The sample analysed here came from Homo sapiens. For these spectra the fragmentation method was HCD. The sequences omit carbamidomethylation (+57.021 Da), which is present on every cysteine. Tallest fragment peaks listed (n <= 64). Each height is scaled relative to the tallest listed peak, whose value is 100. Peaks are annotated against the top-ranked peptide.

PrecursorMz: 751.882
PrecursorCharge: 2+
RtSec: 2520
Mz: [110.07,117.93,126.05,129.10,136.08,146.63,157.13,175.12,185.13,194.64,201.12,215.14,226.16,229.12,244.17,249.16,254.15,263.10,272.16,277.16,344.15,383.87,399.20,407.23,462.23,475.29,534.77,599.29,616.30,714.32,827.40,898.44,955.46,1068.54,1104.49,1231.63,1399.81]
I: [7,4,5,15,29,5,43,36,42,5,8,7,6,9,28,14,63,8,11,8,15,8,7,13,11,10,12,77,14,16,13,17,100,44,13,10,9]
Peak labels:
y1 +R 175.12
y4 +TAD 462.23
y5 +H 599.29
y6 +D 714.32
y7 +L 827.40
y8 +A 898.44
y9 +G 955.46
y10 +L 1068.54
y10++ 534.77
y11++ +Y 616.30
b3 +ASL 272.16
b3-H2O 254.15
a3 244.17
int(AL-CO) 157.13
int(AL) 185.13
int(SL) 201.12
int(LD) 229.12
int(LY-CO) 249.16
int(LY) 277.16
imm H 110.07
imm Y 136.08
Peptide call: ASLYLGALDHTADR (prob. 0.99)
Modifications: none
Formula: C65H103N19O22
Explained intensity: 81%
Cleavages seen: 9 of 13
Species: Homo sapiens
Precursor neutral mass: 1501.749 Da